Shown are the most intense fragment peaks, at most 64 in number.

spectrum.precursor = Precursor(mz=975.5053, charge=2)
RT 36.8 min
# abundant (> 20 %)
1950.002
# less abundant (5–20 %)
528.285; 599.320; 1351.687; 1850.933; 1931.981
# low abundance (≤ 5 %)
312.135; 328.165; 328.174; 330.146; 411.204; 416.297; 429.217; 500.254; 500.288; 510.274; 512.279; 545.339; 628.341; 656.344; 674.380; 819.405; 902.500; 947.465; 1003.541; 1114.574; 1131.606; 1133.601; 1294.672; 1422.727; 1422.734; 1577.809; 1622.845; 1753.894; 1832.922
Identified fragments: 416.297 [y_3], 545.339 [y_4], 674.380 [y_5], 902.500 [y_7], 1003.541 [y_8], 1131.606 [y_9], 1294.672 [y_10], 1351.687 [y_11], 1422.727 [y_12], 1622.845 [y_14], 1753.894 [y_15], 1850.933 [y_16], 328.165 [b_3], 429.217 [b_4], 528.285 [b_5], 599.320 [b_6], 656.344 [b_7], 819.405 [b_8], 947.465 [b_9], 1114.574 [y_9-NH3], 1832.922 [y_16-H2O], 411.204 [b_4-H2O], 510.274 [b_5-H2O], 500.288 [a_5], 1950.002 [precursor], 312.135 [PMT-H2O internal], 330.146 [PMT internal], 500.254 [PMTVA internal]
Possible identities:
- VPMTVAGYQTLDEELKR (99%)
Modified residues: none | Calculated monoisotopic mass: 1948.9928 Da | Precursor mass error: +1.7 ppm | Matched intensity: 92% | Bond coverage: 13 of 16 | Species: Caulobacter vibrioides | Precursor neutral mass: 1948.996 Da

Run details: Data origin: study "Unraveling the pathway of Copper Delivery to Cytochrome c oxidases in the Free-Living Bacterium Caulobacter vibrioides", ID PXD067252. The biological source of the sample is Caulobacter vibrioides NA1000. The sample: strain: NA1000; material: whole cells. The protease here was trypsin. These spectra were measured on timsTOF Pro.